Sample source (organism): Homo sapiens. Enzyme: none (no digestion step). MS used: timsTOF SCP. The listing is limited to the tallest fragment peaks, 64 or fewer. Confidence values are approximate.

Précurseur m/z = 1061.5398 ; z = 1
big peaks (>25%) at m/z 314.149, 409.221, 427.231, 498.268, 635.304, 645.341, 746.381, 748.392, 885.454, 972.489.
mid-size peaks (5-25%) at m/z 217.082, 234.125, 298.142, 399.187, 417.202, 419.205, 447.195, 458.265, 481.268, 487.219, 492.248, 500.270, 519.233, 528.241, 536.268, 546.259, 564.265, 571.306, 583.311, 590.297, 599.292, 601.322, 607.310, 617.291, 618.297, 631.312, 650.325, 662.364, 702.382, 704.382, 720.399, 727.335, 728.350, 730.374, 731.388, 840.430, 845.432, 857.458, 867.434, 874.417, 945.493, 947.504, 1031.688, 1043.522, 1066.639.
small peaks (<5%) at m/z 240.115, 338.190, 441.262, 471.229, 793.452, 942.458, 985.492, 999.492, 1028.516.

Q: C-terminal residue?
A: Alanine [A].

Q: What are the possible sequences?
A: SEVTFALHSA
Probability correct: 0.99

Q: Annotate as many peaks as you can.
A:
- b2, 217.082
- y3, 314.149
- y4-H2O, 409.221
- b4, 417.202
- y4, 427.231
- y5, 498.268
- a5, 536.268
- b5-H2O, 546.259
- b5, 564.265
- a6, 607.310
- b6-H2O, 617.291
- b6, 635.304
- y6, 645.341
- a7, 720.399
- y7-H2O, 728.350
- b7-H2O, 730.374
- b7-H2O M+1, 731.388
- y7, 746.381
- b7, 748.392
- y8, 845.432
- a8, 857.458
- b8-H2O, 867.434
- b8, 885.454
- b9, 972.489
- parent-H2O, 1043.522

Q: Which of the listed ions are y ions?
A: y3, y4, y5, y6, y7 and y8.

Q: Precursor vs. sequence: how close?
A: The theoretical m/z is 1061.5262, which gives an error of +12.8 ppm.

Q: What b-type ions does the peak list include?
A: b2, b4, b5, b6, b7, b8 and b9.

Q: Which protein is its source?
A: Angio-associated migratory cell protein (AAMP, Q13685), residues 83 to 92.